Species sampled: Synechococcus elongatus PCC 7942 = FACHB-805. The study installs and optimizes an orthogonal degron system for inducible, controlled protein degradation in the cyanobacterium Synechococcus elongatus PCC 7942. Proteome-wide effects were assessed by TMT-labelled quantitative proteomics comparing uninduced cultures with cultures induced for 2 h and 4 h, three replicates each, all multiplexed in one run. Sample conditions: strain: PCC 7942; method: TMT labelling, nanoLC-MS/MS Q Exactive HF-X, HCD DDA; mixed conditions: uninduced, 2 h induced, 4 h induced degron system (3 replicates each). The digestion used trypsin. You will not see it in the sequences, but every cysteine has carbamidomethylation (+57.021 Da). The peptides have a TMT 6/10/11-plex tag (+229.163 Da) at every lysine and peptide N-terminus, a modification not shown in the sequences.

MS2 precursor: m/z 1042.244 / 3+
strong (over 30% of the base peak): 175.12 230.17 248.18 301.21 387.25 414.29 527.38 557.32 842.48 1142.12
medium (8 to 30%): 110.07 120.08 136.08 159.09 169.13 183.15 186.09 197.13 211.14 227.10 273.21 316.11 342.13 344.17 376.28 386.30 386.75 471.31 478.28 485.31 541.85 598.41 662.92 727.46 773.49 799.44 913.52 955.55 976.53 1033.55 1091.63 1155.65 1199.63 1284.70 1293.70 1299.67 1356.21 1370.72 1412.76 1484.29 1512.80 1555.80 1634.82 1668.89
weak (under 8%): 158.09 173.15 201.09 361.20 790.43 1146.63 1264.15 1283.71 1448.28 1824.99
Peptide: ALLAEDAEIQGVLGQGLFDRIEPVWR [99%]
Monoisotopic mass: 3123.6920 Da
Matched intensity: 68%
Backbone bonds with an ion: 14 of 25
Precursor neutral mass: 3123.710 Da
What each peak is:
* 120.08 = immonium F
* 158.09 = y1-NH3
* 159.09 = immonium W
* 169.13 = int PV-CO
* 175.12 = y1
* 186.09 = int QG
* 197.13 = int PV
* 201.09 = int AE
* 227.10 = int EP
* 230.17 = cleaved tag
* 273.21 = a1
* 301.21 = b1
* 316.11 = int AED
* 344.17 = y2-NH3
* 361.20 = y2
* 386.30 = a2
* 414.29 = b2
* 478.28 = y7 2+
* 527.38 = b3
* 557.32 = y4
* 598.41 = b4
* 727.46 = b5
* 799.44 = y6
* 842.48 = b6
* 913.52 = b7
* 955.55 = y7
* 976.53 = y17-H2O 2+
* 1142.12 = y20 2+
* 1155.65 = b9
* 1199.63 = y21 2+
* 1264.15 = y22 2+
* 1283.71 = b10
* 1284.70 = b22 2+
* 1299.67 = y23 2+
* 1356.21 = y24 2+
* 1370.72 = y11-NH3
* 1412.76 = y25 2+
* 1555.80 = y13-NH3
* 1668.89 = y14-NH3
* 1824.99 = y16-NH3